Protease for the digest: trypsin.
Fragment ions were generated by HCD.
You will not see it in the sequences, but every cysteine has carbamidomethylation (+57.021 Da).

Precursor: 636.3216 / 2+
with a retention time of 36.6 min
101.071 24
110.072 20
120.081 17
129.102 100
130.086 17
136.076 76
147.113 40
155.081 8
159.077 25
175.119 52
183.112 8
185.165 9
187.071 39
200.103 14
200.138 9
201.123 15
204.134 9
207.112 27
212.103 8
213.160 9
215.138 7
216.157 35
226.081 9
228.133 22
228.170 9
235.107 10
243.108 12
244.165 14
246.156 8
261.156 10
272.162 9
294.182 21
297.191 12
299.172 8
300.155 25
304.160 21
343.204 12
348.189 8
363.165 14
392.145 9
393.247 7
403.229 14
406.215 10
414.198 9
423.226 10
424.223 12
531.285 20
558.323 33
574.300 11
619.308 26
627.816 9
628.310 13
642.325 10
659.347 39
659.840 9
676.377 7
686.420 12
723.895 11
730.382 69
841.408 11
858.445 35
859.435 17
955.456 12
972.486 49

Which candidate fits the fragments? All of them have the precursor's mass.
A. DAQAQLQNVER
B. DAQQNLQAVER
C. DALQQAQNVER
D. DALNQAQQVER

Candidate D, DALNQAQQVER.

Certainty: 99%
Fragment assignments:
m/z 101.071: imm. Q
m/z 159.077: a2
m/z 175.119: y1
m/z 187.071: b2
m/z 272.162: a3
m/z 299.172: internal ALN
m/z 300.155: b3
m/z 304.160: y2
m/z 403.229: y3
m/z 414.198: b4
m/z 531.285: y4
m/z 642.325: y5-NH3
m/z 659.347: y5
m/z 730.382: y6
m/z 841.408: y7-NH3
m/z 858.445: y7
m/z 955.456: y8-NH3
m/z 972.486: y8
Probable second peptide in the scan: YAQVKPDGTYVKPLSNK, 3+, precursor 636.68. Ions: y1 147.113, b2 235.107, y2 261.156, y3 348.189, b3 363.165, y5 558.323, y6 686.420, b8 859.435